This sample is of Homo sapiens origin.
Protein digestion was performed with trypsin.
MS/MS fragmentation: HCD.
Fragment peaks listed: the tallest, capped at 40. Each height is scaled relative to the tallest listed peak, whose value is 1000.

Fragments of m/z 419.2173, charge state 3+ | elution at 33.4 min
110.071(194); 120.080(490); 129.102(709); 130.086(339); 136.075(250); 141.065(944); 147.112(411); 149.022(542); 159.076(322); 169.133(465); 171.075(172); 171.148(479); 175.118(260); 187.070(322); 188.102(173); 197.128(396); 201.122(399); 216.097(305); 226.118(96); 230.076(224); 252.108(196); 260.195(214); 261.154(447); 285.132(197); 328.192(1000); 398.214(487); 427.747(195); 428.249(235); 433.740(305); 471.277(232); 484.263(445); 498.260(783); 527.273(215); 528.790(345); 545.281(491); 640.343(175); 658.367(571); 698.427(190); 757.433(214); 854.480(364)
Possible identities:
1. ADNTPVLFHNK, very strong, 99%
Calculated monoisotopic mass: 1254.6357 Da; Mass error: -4.5 ppm; Matched intensity: 39%; From protein: Coiled-coil domain-containing protein 112 (CCDC112, Q8NEF3)
Peak labels: imm H at 110.071, imm F at 120.080, y1-H2O at 129.102, y1-NH3 at 130.086, y1 at 147.112, a2 at 159.076, b2 at 187.070, y2 at 261.154, y3 at 398.214, y7++ at 427.747, y4-H2O at 527.273, y4 at 545.281, y5 at 658.367, y6 at 757.433, y7 at 854.480